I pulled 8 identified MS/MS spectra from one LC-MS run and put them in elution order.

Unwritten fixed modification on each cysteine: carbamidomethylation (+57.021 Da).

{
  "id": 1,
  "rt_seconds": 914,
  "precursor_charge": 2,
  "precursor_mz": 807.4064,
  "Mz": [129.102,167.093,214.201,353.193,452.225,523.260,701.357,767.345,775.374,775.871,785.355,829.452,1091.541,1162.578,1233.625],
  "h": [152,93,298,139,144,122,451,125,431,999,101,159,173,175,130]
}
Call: VSGHAAFDKPATNGNK (prob. 0.90)
Calculated mass: 1612.7958 Da
Share of listed intensity explained: 47%
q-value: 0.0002
Precursor neutral mass: 1612.798 Da
Marked peaks: 129.102 is y1-H2O, 452.225 is b5, 523.260 is b6, 701.357 is y7, 767.345 is b8-H2O, 785.355 is b8, 829.452 is y8, 1091.541 is y10, 1162.578 is y11, 1233.625 is y12

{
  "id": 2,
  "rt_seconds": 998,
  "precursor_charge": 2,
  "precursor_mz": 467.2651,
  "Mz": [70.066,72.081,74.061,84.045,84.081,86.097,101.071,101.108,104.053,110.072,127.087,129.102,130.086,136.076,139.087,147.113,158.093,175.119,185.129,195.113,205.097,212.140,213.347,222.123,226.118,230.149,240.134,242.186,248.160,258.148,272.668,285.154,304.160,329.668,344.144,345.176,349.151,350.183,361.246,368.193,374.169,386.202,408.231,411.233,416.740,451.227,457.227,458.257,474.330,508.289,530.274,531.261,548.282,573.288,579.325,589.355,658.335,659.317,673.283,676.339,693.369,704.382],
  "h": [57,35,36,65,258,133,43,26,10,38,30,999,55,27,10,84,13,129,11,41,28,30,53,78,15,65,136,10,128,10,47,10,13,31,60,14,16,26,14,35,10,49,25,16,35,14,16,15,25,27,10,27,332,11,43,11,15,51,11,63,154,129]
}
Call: TKDDIITK (prob. 0.99)
Calculated mass: 932.5179 Da
Share of listed intensity explained: 54%
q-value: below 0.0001
Precursor neutral mass: 932.516 Da
Marked peaks: 74.061 is a1, 84.081 is imm K-NH3, 86.097 is imm L/I, 101.108 is imm K, 129.102 is y1-H2O, 130.086 is y1-NH3, 147.113 is y1, 212.140 is b2-H2O, 230.149 is b2, 248.160 is y2, 344.144 is internal-DDI, 345.176 is b3, 361.246 is y3, 408.231 is y7-NH3++, 416.740 is y7++, 457.227 is internal-DDII, 458.257 is precursor-H2O++, 474.330 is y4, 573.288 is b5, 589.355 is y5, 704.382 is y6

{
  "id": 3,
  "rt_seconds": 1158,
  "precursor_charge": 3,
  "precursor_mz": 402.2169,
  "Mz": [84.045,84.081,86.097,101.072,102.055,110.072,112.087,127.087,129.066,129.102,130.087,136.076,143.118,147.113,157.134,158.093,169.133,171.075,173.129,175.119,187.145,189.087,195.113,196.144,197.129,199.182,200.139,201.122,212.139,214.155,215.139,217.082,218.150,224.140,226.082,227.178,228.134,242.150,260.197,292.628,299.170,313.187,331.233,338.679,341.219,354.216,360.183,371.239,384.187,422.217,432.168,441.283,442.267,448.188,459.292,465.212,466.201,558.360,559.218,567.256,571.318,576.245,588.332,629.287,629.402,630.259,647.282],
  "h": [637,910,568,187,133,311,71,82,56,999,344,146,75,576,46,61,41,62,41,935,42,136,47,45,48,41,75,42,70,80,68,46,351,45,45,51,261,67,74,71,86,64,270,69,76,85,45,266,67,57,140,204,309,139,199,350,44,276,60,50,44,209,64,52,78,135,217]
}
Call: KM[Oxidation]GDQAVQLAK (prob. 0.99)
Calculated mass: 1203.6282 Da
Share of listed intensity explained: 61%
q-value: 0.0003
Precursor neutral mass: 1203.629 Da
Marked peaks: 84.045 is imm Q-NH3, 84.081 is imm K-NH3, 86.097 is imm L/I, 101.072 is imm Q, 129.102 is y1-H2O, 130.087 is y1-NH3, 147.113 is y1, 200.139 is y2-H2O, 201.122 is y2-NH3, 212.139 is b2-CH4SO, 218.150 is y2, 299.170 is internal-QAV, 313.187 is internal-QLA, 331.233 is y3, 341.219 is internal-VQL, 384.187 is b4-CH4SO, 441.283 is y4-H2O, 442.267 is y4-NH3, 448.188 is b4, 459.292 is y4, 558.360 is y5, 559.218 is b5-NH3, 576.245 is b5, 629.402 is y6, 630.259 is b6-NH3, 647.282 is b6

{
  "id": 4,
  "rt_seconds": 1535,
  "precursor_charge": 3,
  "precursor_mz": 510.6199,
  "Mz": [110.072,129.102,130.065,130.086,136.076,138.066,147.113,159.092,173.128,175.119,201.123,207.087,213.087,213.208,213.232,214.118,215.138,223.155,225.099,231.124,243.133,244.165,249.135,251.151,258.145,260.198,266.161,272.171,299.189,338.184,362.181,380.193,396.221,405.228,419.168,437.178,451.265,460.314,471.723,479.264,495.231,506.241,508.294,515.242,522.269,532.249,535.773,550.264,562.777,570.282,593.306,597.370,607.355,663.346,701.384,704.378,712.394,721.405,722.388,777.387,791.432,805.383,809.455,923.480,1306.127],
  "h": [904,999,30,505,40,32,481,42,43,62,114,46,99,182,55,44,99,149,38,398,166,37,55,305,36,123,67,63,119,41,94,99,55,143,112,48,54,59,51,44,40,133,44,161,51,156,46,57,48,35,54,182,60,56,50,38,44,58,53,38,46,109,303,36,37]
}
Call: KHLEVNPDHSIIK (prob. 0.99)
Calculated mass: 1528.8362 Da
Share of listed intensity explained: 75%
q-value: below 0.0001
Precursor neutral mass: 1528.838 Da
Marked peaks: 110.072 is imm H, 129.102 is y1-H2O, 130.086 is y1-NH3, 147.113 is y1, 173.128 is internal-SI-CO, 201.123 is internal-SI, 207.087 is internal-HS-H2O, 213.087 is internal-PD, 214.118 is internal-VN, 215.138 is internal-LE-CO, 223.155 is internal-HL-CO, 225.099 is internal-HS, 243.133 is internal-LE, 249.135 is b2-NH3, 251.151 is internal-HL, 260.198 is y2, 266.161 is b2, 299.189 is y5++, 338.184 is internal-HSI, 362.181 is internal-HLE-H2O, 380.193 is internal-HLE, 396.221 is y7-H2O++, 405.228 is y7++, 437.178 is internal-PDHS, 451.265 is internal-HSII, 460.314 is y4, 479.264 is internal-HLEV, 508.294 is b4, 535.773 is b9++, 550.264 is internal-PDHSI, 570.282 is b10-H2O++, 597.370 is y5, 607.355 is b5, 663.346 is internal-PDHSII, 701.384 is y12++, 704.378 is b6-NH3, 712.394 is y6, 721.405 is b6, 791.432 is y7-H2O, 809.455 is y7, 923.480 is y8

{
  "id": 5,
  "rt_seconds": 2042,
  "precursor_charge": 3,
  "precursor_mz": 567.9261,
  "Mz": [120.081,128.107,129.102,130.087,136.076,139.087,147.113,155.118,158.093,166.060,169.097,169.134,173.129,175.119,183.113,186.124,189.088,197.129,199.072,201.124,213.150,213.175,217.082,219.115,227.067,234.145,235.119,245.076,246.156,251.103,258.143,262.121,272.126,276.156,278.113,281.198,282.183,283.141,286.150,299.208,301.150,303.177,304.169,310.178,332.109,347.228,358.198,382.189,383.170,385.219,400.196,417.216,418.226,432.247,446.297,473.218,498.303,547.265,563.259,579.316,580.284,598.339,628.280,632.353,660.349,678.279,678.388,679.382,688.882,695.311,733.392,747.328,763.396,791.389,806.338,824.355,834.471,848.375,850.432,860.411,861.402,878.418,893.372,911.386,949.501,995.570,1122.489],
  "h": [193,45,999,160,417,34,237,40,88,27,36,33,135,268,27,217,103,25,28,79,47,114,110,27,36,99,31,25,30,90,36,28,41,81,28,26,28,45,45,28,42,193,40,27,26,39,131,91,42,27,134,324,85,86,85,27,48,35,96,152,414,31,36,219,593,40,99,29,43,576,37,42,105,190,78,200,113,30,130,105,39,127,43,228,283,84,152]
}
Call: IFRGGEMSEDYNGAR (prob. 0.99)
Calculated mass: 1700.7577 Da
Share of listed intensity explained: 49%
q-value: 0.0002
Precursor neutral mass: 1700.756 Da
Marked peaks: 120.081 is imm F, 136.076 is imm Y, 158.093 is y1-NH3, 175.119 is y1, 189.088 is internal-SE-CO, 199.072 is internal-SE-H2O, 217.082 is internal-SE, 227.067 is internal-ED-H2O, 245.076 is internal-ED, 246.156 is y2, 278.113 is internal-YN, 286.150 is y3-NH3, 303.177 is y3, 332.109 is internal-SED, 400.196 is y4-NH3, 563.259 is y5-NH3, 580.284 is y5, 632.353 is a6, 660.349 is b6, 678.279 is y6-NH3, 695.311 is y6, 763.396 is a7, 791.389 is b7, 806.338 is y7-H2O, 824.355 is y7, 860.411 is b8-H2O, 878.418 is b8, 893.372 is y8-H2O, 911.386 is y8, 1122.489 is b10

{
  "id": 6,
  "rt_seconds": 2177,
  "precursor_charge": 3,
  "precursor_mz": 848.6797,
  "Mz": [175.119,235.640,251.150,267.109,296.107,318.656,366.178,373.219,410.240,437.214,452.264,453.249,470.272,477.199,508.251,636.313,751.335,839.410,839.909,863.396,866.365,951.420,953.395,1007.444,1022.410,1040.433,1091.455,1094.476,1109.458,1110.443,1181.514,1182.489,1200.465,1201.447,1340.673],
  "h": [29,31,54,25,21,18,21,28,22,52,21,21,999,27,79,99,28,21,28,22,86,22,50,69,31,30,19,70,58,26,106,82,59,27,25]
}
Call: HLDAAQDDSSCYSSGSDYDPPTR (prob. 0.99)
Calculated mass: 2543.0143 Da
Share of listed intensity explained: 84%
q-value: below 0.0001
Precursor neutral mass: 2543.017 Da
Marked peaks: 175.119 is y1, 235.640 is y4++, 251.150 is b2, 318.656 is b6++, 366.178 is b3, 373.219 is y3, 437.214 is b4, 452.264 is y4-H2O, 453.249 is y4-NH3, 470.272 is y4, 477.199 is b9++, 508.251 is b5, 636.313 is b6, 751.335 is b7, 863.396 is y7, 866.365 is b8, 953.395 is b9, 1007.444 is y9, 1022.410 is b10-H2O, 1040.433 is b10, 1094.476 is y10, 1181.514 is y11, 1200.465 is b11

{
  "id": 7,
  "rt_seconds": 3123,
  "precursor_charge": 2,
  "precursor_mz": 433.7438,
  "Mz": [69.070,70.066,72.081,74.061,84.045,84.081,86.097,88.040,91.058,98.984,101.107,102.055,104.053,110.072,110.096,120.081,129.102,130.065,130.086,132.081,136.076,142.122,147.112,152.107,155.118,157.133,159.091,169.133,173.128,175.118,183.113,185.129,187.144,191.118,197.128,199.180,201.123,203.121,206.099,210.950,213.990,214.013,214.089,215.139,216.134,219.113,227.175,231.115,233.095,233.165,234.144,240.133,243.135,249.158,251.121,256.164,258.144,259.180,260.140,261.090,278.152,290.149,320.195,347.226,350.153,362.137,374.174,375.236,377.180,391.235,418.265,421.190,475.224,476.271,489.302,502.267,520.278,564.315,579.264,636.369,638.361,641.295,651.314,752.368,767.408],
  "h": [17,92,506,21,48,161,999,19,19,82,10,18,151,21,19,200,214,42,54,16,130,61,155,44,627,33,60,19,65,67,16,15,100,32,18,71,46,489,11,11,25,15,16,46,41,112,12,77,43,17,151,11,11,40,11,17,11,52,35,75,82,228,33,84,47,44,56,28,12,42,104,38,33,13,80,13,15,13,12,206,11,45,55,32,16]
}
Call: VMFAALSK (prob. 0.99)
Calculated mass: 865.4732 Da
Share of listed intensity explained: 61%
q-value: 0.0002
Precursor neutral mass: 865.473 Da
Marked peaks: 72.081 is imm V, 84.081 is imm K-NH3, 86.097 is imm L/I, 101.107 is imm K, 104.053 is imm M, 120.081 is imm F, 129.102 is y1-H2O, 130.086 is y1-NH3, 147.112 is y1, 157.133 is internal-AL-CO, 185.129 is internal-AL, 191.118 is internal-FA-CO, 201.123 is y4-NH3++, 203.121 is a2, 216.134 is y2-H2O, 219.113 is internal-FA, 231.115 is b2, 234.144 is y2, 256.164 is internal-AAL, 290.149 is internal-FAA, 347.226 is y3, 350.153 is internal-MFA, 418.265 is y4, 421.190 is internal-MFAA, 489.302 is y5, 636.369 is y6, 767.408 is y7

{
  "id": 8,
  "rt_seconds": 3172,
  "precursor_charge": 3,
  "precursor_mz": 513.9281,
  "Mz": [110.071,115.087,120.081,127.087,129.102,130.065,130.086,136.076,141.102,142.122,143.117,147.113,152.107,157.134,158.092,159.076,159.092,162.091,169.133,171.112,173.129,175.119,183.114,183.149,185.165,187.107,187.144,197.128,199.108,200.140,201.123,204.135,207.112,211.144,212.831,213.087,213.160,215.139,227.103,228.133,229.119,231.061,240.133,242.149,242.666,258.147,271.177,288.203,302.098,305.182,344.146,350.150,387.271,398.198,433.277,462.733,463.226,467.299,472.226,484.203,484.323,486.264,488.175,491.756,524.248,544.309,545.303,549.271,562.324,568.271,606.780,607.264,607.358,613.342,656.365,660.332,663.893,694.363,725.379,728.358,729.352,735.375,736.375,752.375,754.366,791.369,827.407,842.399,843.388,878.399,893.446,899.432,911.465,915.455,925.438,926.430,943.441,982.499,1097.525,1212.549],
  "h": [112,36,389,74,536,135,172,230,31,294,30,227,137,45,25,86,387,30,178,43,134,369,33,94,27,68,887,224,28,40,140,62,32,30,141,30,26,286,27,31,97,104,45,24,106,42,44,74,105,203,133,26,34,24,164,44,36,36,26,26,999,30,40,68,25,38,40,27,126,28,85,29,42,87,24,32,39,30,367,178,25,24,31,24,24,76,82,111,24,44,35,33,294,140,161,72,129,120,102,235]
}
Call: LTIDDAWYEKGTK (prob. 0.98)
Calculated mass: 1538.7617 Da
Share of listed intensity explained: 45%
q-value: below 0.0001
Precursor neutral mass: 1538.762 Da
Marked peaks: 129.102 is y1-H2O, 130.086 is y1-NH3, 136.076 is imm Y, 147.113 is y1, 159.092 is imm W, 187.144 is a2, 197.128 is b2-H2O, 215.139 is b2, 302.098 is internal-DDA, 305.182 is y3, 344.146 is internal-IDD, 433.277 is y4, 488.175 is internal-DDAW, 491.756 is y8++, 544.309 is y5-H2O, 549.271 is y9++, 562.324 is y5, 606.780 is y10++, 725.379 is y6, 893.446 is y7-H2O, 911.465 is y7, 982.499 is y8, 1097.525 is y9, 1212.549 is y10
Apparently also in the isolation window: FSMDQLER (2+, m/z 513.24): 175.119 is y1, 545.303 is y4, 660.332 is y5, 791.369 is y6, 878.399 is y7

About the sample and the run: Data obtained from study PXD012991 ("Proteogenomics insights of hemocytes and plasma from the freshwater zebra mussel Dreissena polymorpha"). organism=Dreissena polymorpha. Cleaved with trypsin. The instrument in this experiment was Q Exactive.